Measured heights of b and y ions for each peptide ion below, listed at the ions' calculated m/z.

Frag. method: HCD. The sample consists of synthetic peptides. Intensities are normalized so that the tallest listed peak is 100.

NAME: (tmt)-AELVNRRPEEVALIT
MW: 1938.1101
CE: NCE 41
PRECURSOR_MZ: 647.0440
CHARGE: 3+
# Peak m/z | relative abundance | label
120.066 | 68 | y1
233.150 | 35 | y2
301.207 | 25 | b1
430.250 | 60 | b2
456.777 | 12 | b6²⁺
534.827 | 28 | b7²⁺
543.334 | 45 | b3
642.402 | 18 | b4
647.875 | 30 | b9²⁺
698.899 | 23 | y12²⁺
712.396 | 100 | b10²⁺
755.441 | 3 | y13²⁺
756.445 | 10 | b5
761.931 | 80 | b11²⁺
797.449 | 97 | b12²⁺
853.991 | 18 | b13²⁺
912.546 | 5 | b6
//

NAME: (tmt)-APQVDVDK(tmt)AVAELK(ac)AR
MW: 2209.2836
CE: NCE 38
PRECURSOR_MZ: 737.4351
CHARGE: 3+
# Peak m/z | relative abundance | label
175.119 | 26 | y1
246.156 | 4 | y2
301.207 | 100 | b1
398.260 | 2 | b2
416.262 | 4 | y3
526.319 | 9 | b3
529.346 | 20 | y4
625.387 | 6 | b4
628.898 | 98 | y9²⁺
656.387 | 12 | b8²⁺
658.388 | 5 | y5
686.411 | 9 | y10²⁺
691.906 | 18 | b9²⁺
729.425 | 16 | y6
735.946 | 58 | y11²⁺
740.414 | 31 | b5
741.440 | 23 | b10²⁺
776.959 | 8 | b11²⁺
793.459 | 10 | y12²⁺
828.494 | 9 | y7
839.482 | 3 | b6
841.480 | 21 | b12²⁺
842.993 | 8 | y13²⁺
898.022 | 9 | b13²⁺
899.531 | 9 | y8
907.023 | 12 | y14²⁺
954.509 | 19 | b7
955.549 | 70 | y15²⁺
983.075 | 6 | b14²⁺
1018.593 | 7 | b15²⁺
1256.789 | 2 | y9
1371.816 | 2 | y10
//

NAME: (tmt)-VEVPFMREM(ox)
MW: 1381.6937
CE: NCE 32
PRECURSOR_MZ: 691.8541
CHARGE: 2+
# Peak m/z | relative abundance | label
166.053 | 10 | y1
295.096 | 5 | y2
329.239 | 41 | b1
458.281 | 80 | b2
544.810 | 38 | b7²⁺
557.350 | 100 | b3
609.331 | 34 | b8²⁺
654.402 | 5 | b4
801.471 | 53 | b5
826.359 | 38 | y6
925.427 | 18 | y7
932.511 | 22 | b6
1054.470 | 30 | y8
//

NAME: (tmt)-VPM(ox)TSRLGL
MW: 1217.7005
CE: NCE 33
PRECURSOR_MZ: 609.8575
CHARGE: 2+
# Peak m/z | relative abundance | label
329.239 | 100 | b1
445.742 | 9 | y8²⁺
459.257 | 9 | b6²⁺
545.341 | 9 | y5
890.476 | 39 | y8
//

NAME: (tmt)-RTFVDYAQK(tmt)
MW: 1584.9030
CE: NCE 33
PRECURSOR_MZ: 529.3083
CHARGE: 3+
# Peak m/z | relative abundance | label
244.163 | 4 | b2²⁺
252.671 | 2 | y2²⁺
288.189 | 1 | y3²⁺
317.697 | 2 | b3²⁺
367.232 | 3 | b4²⁺
376.276 | 15 | y1
424.745 | 100 | b5²⁺
487.319 | 5 | b2
504.334 | 21 | y2
506.277 | 12 | b6²⁺
541.795 | 14 | b7²⁺
550.303 | 1 | y7²⁺
575.371 | 15 | y3
605.825 | 5 | b8²⁺
733.456 | 1 | b4
738.435 | 26 | y4
848.483 | 4 | b5
853.462 | 3 | y5
1011.546 | 1 | b6
//

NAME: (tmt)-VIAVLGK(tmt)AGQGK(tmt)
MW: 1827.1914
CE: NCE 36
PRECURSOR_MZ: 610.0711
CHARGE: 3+
# Peak m/z | relative abundance | label
329.239 | 77 | b1
376.276 | 15 | y1
433.297 | 22 | y2
442.323 | 38 | b2
513.360 | 42 | b3
523.840 | 9 | y6²⁺
552.351 | 41 | y7²⁺
561.356 | 8 | y3
570.399 | 28 | b7²⁺
605.918 | 17 | b8²⁺
608.893 | 39 | y8²⁺
612.428 | 39 | b4
618.377 | 36 | y4
634.429 | 9 | b9²⁺
658.427 | 31 | y9²⁺
689.414 | 34 | y5
693.945 | 67 | y10²⁺
698.458 | 13 | b10²⁺
725.512 | 21 | b5
726.969 | 4 | b11²⁺
750.487 | 100 | y11²⁺
782.534 | 8 | b6
1046.672 | 4 | y6
1103.694 | 17 | y7
1139.792 | 2 | b7
1210.829 | 1 | b8
1216.778 | 11 | y8
1315.846 | 4 | y9
1386.883 | 2 | y10
//

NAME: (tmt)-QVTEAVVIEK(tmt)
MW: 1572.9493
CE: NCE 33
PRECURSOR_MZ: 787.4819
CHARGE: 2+
# Peak m/z | relative abundance | label
358.229 | 100 | b1
376.276 | 72 | y1
457.297 | 58 | b2
505.318 | 44 | y2
558.345 | 21 | b3
618.402 | 42 | y3
687.387 | 38 | b4
717.471 | 42 | y4
758.425 | 45 | b5
816.539 | 21 | y5
857.493 | 42 | b6
887.576 | 20 | y6
956.561 | 27 | b7
1016.619 | 9 | y7
1069.646 | 13 | b8
1117.667 | 20 | y8
1198.688 | 8 | b9
1216.735 | 15 | y9
//

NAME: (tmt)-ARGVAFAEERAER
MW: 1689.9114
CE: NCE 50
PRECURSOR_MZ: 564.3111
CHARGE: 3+
# Peak m/z | relative abundance | label
175.119 | 100 | y1
229.158 | 12 | b2²⁺
257.669 | 8 | b3²⁺
266.154 | 12 | y4²⁺
301.207 | 21 | b1
304.162 | 13 | y2
307.203 | 5 | b4²⁺
330.675 | 20 | y5²⁺
342.721 | 9 | b5²⁺
375.199 | 39 | y3
395.196 | 1 | y6²⁺
416.256 | 16 | b6²⁺
451.774 | 12 | b7²⁺
457.308 | 4 | b2
504.249 | 12 | y8²⁺
516.295 | 15 | b8²⁺
531.300 | 2 | y4
580.817 | 9 | b9²⁺
613.398 | 4 | b4
617.812 | 3 | y11²⁺
660.342 | 2 | y5
684.435 | 6 | b5
758.907 | 2 | b12²⁺
831.504 | 5 | b6
860.422 | 2 | y7
902.541 | 2 | b7
1031.583 | 2 | b8
1078.528 | 2 | y9
1160.626 | 2 | b9
//

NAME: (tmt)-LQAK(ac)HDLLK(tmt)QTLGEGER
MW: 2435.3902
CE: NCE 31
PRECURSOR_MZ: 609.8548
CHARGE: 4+
# Peak m/z | relative abundance | label
175.119 | 19 | y1
361.183 | 13 | y3
425.261 | 32 | b5²⁺
471.313 | 8 | b2
482.774 | 97 | b6²⁺
516.661 | 26 | b9³⁺
539.316 | 29 | b7²⁺
542.350 | 9 | b3
547.247 | 23 | y5
575.655 | 34 | y13³⁺
593.029 | 7 | b11³⁺
595.858 | 17 | b8²⁺
623.851 | 46 | y9²⁺
630.724 | 10 | b12³⁺
632.356 | 6 | y14³⁺
649.731 | 11 | b13³⁺
660.331 | 18 | y6
680.393 | 50 | y10²⁺
712.456 | 44 | b4
736.935 | 73 | y11²⁺
754.767 | 8 | b16³⁺
794.449 | 100 | y12²⁺
862.978 | 49 | y13²⁺
889.437 | 14 | y8
//

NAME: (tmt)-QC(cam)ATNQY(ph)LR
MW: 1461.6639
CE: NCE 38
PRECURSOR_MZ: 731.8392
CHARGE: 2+
# Peak m/z | relative abundance | label
175.119 | 100 | y1
288.203 | 12 | y2
358.229 | 68 | b1
518.259 | 37 | b2
531.233 | 12 | y3
589.297 | 32 | b3
659.291 | 10 | y4
690.344 | 32 | b4
773.334 | 13 | y5
804.387 | 25 | b5
874.382 | 15 | y6
932.446 | 32 | b6
945.419 | 16 | y7
1105.450 | 20 | y8
1175.475 | 11 | b7
1288.559 | 26 | b8
//

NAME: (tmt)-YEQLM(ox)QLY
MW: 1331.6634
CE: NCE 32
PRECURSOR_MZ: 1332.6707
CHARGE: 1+
# Peak m/z | relative abundance | label
182.081 | 1 | y1
393.234 | 19 | b1
522.276 | 48 | b2
650.335 | 100 | b3
763.419 | 85 | b4
910.454 | 19 | b5
1038.513 | 24 | b6
1151.597 | 12 | b7
//